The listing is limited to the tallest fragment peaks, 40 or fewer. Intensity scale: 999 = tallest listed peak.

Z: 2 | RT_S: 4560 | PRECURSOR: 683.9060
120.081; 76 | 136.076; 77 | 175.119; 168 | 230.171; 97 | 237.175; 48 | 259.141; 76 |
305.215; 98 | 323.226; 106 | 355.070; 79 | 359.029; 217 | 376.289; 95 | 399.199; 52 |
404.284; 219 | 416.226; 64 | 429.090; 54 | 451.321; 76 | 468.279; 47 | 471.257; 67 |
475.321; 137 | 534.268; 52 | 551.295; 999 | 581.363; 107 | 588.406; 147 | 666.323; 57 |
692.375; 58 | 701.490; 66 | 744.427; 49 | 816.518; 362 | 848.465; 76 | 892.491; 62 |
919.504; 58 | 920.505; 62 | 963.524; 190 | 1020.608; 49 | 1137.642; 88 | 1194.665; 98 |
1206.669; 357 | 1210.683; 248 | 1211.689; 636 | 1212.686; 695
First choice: (+304.21)-VALLDFGATR
Chance of being right: 99%
PTMs: a TMTpro tag on the N-terminus; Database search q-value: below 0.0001; Order not fixed by the main ion series: F6-G7, A8-T9
Interpreted peaks: immonium F = 120.081, y1 = 175.119, y2-17 = 259.141, intact tag = 305.215, a1 = 376.289, b1 = 404.284, b2 = 475.321, y5-17 = 534.268, y5 = 551.295, b3 = 588.406, y6 = 666.323, b4 = 701.490, b5 = 816.518, y8 = 892.491, y9 = 963.524, b7 = 1020.608

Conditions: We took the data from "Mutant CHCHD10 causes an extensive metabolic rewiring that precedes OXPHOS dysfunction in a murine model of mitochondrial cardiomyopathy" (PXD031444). The sample was prepared from Mus musculus. Experimental condition: material: heart. The digestion used trypsin. Which instrument and fragmentation? Orbitrap Fusion Lumos and HCD.